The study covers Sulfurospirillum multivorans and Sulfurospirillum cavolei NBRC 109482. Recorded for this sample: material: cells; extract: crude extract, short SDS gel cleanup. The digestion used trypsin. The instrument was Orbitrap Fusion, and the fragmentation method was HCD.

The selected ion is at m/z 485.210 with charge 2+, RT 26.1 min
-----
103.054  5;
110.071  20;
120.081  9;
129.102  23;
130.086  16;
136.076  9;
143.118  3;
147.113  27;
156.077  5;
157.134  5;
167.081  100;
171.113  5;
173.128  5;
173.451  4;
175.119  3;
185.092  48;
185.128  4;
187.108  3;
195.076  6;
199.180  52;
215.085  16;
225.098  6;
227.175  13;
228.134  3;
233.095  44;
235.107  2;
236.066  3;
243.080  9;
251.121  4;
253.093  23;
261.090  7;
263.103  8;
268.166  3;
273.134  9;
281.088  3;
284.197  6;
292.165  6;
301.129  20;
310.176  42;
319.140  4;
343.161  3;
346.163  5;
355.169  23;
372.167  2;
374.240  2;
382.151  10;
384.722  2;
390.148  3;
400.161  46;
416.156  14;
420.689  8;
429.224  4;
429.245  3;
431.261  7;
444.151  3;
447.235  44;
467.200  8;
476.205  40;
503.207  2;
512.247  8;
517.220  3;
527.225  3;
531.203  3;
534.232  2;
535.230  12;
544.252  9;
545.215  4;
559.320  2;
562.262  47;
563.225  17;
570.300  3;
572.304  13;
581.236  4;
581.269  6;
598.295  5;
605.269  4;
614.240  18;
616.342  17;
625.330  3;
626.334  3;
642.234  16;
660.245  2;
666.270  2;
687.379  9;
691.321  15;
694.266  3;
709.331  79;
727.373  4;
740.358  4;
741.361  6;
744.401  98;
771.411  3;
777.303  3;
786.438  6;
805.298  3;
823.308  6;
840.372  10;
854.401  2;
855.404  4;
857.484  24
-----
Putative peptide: EMFDHYK
ID confidence: 99%
Mods: none; Elemental formula: C44H60N10O13S; Share of listed intensity explained: 47%; Bond coverage: 6 of 6; Protein match: inorganic diphosphatase (ppa1, A0AA86ALF2); Organism: Sulfurospirillum multivorans
Explained peaks: y1 147.11; y2 310.18; y3 447.24; y4 562.26; y5 709.33; y5++ 355.17; y6 840.37; y6++ 420.69; b2 261.09; b5 660.25; b6 823.31; y1-H2O 129.10; y1-NH3 130.09; y2-H2O 292.17; y3-H2O 429.22; y4-H2O 544.25; y5-H2O 691.32; y5-H2O++ 346.16; b2-H2O 243.08; b3-H2O 390.15; b5-H2O 642.23; b6-H2O 805.30; a2 233.10; prec-H2O++ 476.21; int. FDH 400.16; int. DHY 416.16; int. MFDH 531.20; int. FDHY 563.23; imm. H 110.07; imm. F 120.08; imm. Y 136.08
Probable second peptide in the scan: ILGAGQGNIK, charge 2, m/z 485.79; its peaks: b2 227.18; b3 284.20; y3 374.24; y4 431.26; y5 559.32; y6 616.34; y7 687.38; y8 744.40; y9 857.48